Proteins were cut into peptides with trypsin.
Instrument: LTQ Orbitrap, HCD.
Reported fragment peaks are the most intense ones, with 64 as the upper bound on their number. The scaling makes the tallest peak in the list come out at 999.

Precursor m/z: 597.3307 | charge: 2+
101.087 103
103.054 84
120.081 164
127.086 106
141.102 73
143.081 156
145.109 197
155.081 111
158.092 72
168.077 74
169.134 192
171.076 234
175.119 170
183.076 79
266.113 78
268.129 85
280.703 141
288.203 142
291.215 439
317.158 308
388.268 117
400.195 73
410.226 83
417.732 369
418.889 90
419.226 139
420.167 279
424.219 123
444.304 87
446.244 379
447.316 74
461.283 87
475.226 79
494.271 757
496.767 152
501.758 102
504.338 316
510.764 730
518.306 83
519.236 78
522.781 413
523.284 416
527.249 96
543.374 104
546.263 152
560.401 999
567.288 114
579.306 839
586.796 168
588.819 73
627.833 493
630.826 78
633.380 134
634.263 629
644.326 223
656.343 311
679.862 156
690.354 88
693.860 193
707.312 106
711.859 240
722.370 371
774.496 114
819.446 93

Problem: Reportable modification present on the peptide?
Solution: Yes. Present: an iTRAQ 4-plex tag on the N-terminus, carbamidomethylation on C1 and an iTRAQ 4-plex tag on K7.

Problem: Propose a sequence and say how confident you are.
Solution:
  (itraq4)-C(cam)DVDIRK(itraq4) [confident, 99%]

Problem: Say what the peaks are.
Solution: 560.401 = y3 | 634.263 = b4 | 291.215 = y1 | 420.167 = b2 | 145.109 = intact tag | 774.496 = y5 | 543.374 = y3-NH3 | 519.236 = b3 | 447.316 = y2 | 588.819 = parent-NH3(2+)

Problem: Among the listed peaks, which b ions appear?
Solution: b2, b3 and b4.

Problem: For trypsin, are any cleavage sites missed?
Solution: The missed-cleavage count is 1, with no cut after R6.

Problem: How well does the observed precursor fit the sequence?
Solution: The error is -0.8 ppm relative to the theoretical m/z of 597.3312.